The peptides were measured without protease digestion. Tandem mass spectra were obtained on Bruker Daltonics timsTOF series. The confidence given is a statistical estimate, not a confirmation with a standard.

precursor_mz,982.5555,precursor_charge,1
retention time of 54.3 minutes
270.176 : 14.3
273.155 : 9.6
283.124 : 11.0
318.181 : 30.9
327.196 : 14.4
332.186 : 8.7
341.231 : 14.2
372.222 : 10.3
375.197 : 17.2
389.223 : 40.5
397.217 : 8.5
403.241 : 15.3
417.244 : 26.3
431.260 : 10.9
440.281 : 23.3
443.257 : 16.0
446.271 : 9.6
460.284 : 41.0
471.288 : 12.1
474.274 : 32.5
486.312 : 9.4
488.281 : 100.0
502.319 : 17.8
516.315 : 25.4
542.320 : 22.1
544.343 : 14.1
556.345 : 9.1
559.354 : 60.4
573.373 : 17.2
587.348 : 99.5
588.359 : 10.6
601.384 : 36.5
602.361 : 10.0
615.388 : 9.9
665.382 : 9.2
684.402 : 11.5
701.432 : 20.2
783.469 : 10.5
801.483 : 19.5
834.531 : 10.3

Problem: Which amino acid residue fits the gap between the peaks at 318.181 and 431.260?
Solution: Gap 113.079: leucine or isoleucine (L/I), residue mass 113.084.

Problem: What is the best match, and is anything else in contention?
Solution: {"VAFLGVITY": 0.99}

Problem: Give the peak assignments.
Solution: 283.12 y2+ | 665.38 y6+ | 318.18 b3+ | 431.26 b4+ | 488.28 b5+ | 587.35 b6+ | 801.48 b8+ | 783.47 b8-H2O+ | 460.28 a5+ | 559.35 a6+ | 270.18 internal LGV | 417.24 internal FLGV | 588.36 b6+ 13C

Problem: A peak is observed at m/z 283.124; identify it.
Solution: The ion at m/z 283.124 is y2+, corresponding to the last 2 residues (TY), charge 1+.

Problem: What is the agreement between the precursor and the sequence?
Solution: Calc. m/z 982.5608, error -5.4 ppm.

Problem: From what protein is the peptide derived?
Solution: Platelet-activating factor receptor (PTAFR, P25105), residues 105 to 113.